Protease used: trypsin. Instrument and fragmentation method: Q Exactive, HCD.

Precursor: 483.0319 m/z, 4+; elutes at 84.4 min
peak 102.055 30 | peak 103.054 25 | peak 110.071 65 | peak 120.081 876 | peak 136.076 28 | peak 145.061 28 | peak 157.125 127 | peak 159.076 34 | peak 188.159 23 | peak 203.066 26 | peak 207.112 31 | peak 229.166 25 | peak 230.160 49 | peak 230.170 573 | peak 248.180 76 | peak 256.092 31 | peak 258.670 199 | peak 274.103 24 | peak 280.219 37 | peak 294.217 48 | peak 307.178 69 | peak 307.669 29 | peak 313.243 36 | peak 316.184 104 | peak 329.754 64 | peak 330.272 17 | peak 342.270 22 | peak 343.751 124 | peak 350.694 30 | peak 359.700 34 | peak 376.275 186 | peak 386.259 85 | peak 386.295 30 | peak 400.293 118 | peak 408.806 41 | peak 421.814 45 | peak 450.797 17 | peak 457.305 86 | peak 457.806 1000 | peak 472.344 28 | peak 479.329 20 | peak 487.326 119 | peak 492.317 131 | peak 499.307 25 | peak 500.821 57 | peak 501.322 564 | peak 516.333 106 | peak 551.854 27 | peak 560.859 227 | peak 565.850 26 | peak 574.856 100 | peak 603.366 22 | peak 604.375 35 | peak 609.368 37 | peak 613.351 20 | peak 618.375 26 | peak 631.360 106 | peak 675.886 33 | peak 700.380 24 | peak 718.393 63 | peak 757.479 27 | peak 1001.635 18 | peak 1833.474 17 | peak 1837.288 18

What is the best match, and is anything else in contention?
(+229.16)-K(+229.16)VLDSFSNGM(+15.99)K(+229.16) (0.99)

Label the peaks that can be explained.
120.08 Imm-F, 203.07 internal DS, 230.17 intact tag, 294.22 b1++, 343.75 b2++, 376.28 y1+, 400.29 b3++, 457.81 b4++, 492.32 b5-H2O++, 501.32 b5++, 516.33 y3-CH4SO+, 565.85 b6-H2O++, 574.86 b6++, 609.37 b7-H2O++, 618.38 b7++, 1001.64 b5+

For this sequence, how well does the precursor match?
The mass error is -1.3 ppm, as the calculated m/z is 483.0325.